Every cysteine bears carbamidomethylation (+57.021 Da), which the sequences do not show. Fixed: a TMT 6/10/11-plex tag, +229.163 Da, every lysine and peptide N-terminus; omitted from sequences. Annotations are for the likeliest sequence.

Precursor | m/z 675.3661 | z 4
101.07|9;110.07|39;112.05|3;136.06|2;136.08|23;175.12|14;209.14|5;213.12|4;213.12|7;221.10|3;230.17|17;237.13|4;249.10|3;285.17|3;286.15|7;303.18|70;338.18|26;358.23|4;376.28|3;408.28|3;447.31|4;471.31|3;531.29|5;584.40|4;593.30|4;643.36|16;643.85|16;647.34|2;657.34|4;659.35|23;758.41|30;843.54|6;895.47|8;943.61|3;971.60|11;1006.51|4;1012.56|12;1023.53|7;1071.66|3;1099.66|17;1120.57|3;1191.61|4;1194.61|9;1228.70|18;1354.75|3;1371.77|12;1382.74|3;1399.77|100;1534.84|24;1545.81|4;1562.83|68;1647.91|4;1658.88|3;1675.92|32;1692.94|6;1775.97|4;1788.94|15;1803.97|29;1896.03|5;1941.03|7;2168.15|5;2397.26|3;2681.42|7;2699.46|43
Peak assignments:
y_1 +R	175.12
y_2 +Q	303.18
y_4 +LD	531.29
y_5 +Q	659.35
y_6 +V	758.41
y_7 +H	895.47
y_8 +Q	1023.53
b_3 +KQQ	843.54
b_4 +Q	971.60
b_5 +Q	1099.66
b_6 +E	1228.70
b_7(2+) +G	643.36
b_8 +N	1399.77
b_9 +Y	1562.83
b_10 +L	1675.92
b_11 +Q	1803.97
b_12 +H	1941.03
b_14 +VQ	2168.15
y_2-18	285.17
y_2-17	286.15
y_8-17	1006.51
b_8-17	1382.74
b_9-17	1545.81
b_10-17	1658.88
a_4	943.61
a_5	1071.66
a_8	1371.77
a_9	1534.84
a_10	1647.91
a_11	1775.97
internal HV-28	209.14
internal HV	237.13
imm. Q	101.07
imm. H	110.07
imm. Y	136.08
whole tag	230.17
Rank 1: KQQQQEGNYLQHVQLDQR (confident, 98%)
Molecular formula: C110[13C]8H190N34[15N]2O36
Theoretical neutral mass: 2697.4353 Da
Precursor mass error: +0.0 ppm
Share of listed intensity explained: 76%
Cleavages seen: 14 of 17
Protein: RanBP-type and C3HC4-type zinc finger-containing protein 1 (RBCK1, Q9BYM8)
Taxon: Homo sapiens
Measured neutral mass: 2697.435 Da

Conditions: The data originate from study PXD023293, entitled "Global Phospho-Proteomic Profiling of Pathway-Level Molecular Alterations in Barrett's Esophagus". The sample under study is from Homo sapiens. The sample: material: esophageal biopsy; multiplexed: Barrett's esophagus, paired adjacent normal and non-Barrett's control biopsies. The proteins underwent trypsin digestion. The peptides were measured on Q Exactive HF-X. The peak lists were processed by MaxQuant, which moves fragments of known charge to their 1+ m/z.